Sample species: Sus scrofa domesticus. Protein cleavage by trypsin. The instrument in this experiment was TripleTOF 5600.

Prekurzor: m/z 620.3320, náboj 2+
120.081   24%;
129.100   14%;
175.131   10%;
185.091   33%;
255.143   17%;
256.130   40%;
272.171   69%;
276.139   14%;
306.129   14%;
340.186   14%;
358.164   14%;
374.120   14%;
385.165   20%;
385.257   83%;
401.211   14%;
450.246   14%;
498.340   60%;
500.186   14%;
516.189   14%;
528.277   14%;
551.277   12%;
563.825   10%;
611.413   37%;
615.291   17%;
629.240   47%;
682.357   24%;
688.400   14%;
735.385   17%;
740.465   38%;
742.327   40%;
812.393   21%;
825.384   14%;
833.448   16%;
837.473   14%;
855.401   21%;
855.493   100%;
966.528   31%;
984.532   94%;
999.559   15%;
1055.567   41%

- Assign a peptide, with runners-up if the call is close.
    (+42.01)-AAAEDELLLPR, near certain

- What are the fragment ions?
  b2 185.091, y2-NH3 255.143, b3 256.130, y2 272.171, internal-EDE 374.120, b4 385.165, y3 385.257, y4 498.340, y5 611.413, b6 629.240, y6 740.465, b7 742.327, y7-H2O 837.473, b8 855.401, y7 855.493, y8-H2O 966.528, y8 984.532, y9 1055.567

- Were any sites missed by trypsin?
  It has none.

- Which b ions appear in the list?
  b2, b3, b4, b6, b7 and b8.

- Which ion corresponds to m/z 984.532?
  m/z 984.532, ion y8, the last 8 residues (EDELLLPR), charge 1+.

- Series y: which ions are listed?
  y2, y3, y4, y5, y6, y7, y8 and y9.